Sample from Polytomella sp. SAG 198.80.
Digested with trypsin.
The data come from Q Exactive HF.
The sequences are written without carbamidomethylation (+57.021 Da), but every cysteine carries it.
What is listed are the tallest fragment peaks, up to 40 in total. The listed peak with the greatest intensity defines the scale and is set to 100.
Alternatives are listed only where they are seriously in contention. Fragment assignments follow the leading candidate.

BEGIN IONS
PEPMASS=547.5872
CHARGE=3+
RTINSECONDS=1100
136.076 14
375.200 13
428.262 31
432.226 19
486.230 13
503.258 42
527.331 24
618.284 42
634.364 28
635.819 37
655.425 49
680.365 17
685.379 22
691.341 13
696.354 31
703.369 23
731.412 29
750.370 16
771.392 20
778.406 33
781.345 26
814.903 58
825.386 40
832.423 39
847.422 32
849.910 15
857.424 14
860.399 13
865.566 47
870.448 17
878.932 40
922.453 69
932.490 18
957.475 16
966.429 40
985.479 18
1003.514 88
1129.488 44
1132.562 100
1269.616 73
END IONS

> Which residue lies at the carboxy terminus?
R = arginine.

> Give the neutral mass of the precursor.
Using (m/z − 1.00728) × 3, the mass is 1639.740 Da.

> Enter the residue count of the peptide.
It contains 13 residues.

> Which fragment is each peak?
503.258,y4
618.284,y5 +D
781.345,y6 +Y
966.429,y8 +GQ
1129.488,y9 +Y
375.200,b3 +NFL
860.399,b7
486.230,y4-NH3
136.076,imm Y

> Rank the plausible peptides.
#1 NFLHYGQYDQAER - 99%

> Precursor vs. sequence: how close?
Theoretical m/z 547.5866; mass error +1.1 ppm.